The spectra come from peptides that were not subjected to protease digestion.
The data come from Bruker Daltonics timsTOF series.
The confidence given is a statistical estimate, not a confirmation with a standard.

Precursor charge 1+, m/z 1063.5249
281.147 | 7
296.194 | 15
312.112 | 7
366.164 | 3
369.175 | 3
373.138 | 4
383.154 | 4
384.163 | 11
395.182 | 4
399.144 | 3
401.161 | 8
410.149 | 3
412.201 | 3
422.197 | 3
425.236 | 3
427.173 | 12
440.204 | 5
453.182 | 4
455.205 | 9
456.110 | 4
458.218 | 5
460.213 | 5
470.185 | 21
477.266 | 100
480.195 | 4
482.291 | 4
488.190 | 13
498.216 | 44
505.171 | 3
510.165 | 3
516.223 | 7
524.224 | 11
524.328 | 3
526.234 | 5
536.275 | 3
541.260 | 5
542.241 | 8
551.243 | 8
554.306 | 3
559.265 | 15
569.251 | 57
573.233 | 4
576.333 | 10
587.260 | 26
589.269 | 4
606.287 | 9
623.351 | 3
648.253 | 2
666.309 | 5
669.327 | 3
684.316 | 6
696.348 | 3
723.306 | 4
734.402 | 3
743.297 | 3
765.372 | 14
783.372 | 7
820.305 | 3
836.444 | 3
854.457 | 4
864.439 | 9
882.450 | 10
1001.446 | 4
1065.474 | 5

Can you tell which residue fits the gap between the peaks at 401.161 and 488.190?
Observed 87.029, residue mass 87.032, matched to serine (S).

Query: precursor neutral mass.
M = (m/z − 1.00728) × 1 = 1062.518 Da.

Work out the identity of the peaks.
y(2) +VY	281.15
y(4) +PV	477.27
y(5) +V	576.33
y(7) +AS	734.40
b(4)	401.16
b(5) +S	488.19
b(6) +V	587.26
b(7) +P	684.32
b(8) +V	783.37
b(9) +V	882.45
b(5)-H2O	470.19
b(6)-H2O	569.25
b(7)-H2O	666.31
b(8)-H2O	765.37
b(9)-H2O	864.44
a(6)	559.27
a(9)	854.46
int. VPV	296.19

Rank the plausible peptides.
EEAASVPVVY
Estimated probability: 0.99

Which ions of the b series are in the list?
b4, b5, b6, b7, b8 and b9.

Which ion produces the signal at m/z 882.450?
The peak at m/z 882.450 is the ion b(9), which here means the first 9 residues (EEAASVPVV), charge 1+.